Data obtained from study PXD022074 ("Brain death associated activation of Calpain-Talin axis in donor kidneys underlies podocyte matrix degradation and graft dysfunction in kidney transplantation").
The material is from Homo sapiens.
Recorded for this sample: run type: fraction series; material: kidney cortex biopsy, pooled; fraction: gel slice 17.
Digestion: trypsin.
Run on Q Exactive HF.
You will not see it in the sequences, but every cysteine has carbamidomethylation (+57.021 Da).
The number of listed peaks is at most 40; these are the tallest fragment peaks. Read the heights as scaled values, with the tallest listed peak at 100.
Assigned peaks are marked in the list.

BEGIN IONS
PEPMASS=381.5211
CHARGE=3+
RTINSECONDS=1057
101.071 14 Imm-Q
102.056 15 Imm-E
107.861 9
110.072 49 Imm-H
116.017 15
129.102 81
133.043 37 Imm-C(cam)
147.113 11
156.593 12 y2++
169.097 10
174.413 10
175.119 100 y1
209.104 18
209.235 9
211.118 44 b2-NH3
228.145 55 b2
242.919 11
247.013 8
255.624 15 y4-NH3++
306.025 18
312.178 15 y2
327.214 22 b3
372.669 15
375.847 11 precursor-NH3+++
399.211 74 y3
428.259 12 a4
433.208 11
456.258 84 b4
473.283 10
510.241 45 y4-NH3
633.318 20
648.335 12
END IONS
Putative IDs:
  ARVECQSHR - near certain
Mods: only the fixed ones
Chemical formula: C44H75N19O15S
Theoretical neutral mass: 1141.5411 Da
Error: +0.3 ppm
Share of listed intensity explained: 69%
Bond coverage: 6 of 8
Protein: Proteasome subunit alpha type-7 (PSMA7, O14818)
Protein positions: 87-95
Order taken from the database: A1-R2, C5-Q6